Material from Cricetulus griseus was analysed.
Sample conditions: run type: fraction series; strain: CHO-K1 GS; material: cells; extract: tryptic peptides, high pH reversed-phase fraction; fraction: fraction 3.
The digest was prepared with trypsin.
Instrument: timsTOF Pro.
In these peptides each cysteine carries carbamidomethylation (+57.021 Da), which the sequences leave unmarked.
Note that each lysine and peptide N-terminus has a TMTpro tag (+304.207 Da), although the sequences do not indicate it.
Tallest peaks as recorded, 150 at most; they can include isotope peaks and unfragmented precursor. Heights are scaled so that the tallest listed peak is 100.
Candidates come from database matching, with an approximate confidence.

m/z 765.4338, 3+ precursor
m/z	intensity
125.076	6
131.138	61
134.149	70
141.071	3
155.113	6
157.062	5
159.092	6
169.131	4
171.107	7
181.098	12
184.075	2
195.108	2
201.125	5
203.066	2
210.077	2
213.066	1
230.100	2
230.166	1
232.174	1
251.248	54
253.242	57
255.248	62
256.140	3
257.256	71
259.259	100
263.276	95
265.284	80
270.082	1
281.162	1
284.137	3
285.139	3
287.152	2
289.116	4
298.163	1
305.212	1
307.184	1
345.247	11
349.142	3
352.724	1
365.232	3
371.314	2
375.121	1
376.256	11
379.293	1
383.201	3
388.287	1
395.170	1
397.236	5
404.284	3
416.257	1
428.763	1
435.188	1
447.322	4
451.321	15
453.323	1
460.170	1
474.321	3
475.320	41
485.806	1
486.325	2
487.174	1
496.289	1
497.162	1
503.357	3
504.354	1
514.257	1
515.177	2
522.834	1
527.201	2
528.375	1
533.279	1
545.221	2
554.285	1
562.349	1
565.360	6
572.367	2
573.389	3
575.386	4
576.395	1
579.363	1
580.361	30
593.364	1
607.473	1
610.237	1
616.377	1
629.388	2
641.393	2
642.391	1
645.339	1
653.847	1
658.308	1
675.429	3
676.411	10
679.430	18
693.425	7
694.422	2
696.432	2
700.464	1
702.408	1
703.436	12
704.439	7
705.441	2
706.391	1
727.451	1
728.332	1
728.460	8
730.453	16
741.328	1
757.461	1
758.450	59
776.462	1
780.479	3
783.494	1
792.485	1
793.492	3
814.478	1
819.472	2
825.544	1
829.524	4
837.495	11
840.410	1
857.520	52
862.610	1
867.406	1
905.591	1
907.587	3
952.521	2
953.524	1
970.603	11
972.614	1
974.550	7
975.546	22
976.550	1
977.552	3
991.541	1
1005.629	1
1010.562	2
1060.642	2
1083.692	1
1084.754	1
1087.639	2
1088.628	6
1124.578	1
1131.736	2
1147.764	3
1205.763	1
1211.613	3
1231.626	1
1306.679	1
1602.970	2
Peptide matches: {"AVPWVILSDGDGTVEK": "99%"}
Elemental formula: C92[13C]14H170N20[15N]4O31 | Theoretical neutral mass: 2293.2815 Da | Precursor mass error: -0.8 ppm | Share of listed intensity explained: 35% | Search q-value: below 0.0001 | Source protein: Calcium activated nucleotidase 1 (Cant1, A0A8C2MGA9) | Species: Cricetulus griseus | Observed mass: 2293.280 Da | Residues whose order the peaks leave open: D9-G10
Matched peaks:
134.149  tag reporter
131.138  tag reporter
758.450  b4
857.520  b5
475.320  b2
580.361  y2
679.430  y3
730.453  a4
451.321  y1
837.495  y5
970.603  b6
376.256  b1
159.092  immonium W
829.524  a5
447.322  a2
780.479  y4
1211.613  y9
952.521  y6
572.367  b3
496.289  int(PWVI)
1083.692  b7
562.349  y2-18
305.212  whole tag
953.524  y6 iso1
1124.578  y8
991.541  y7-18
554.285  y8-17(2+)
653.847  y10-18(2+)
1306.679  y10-18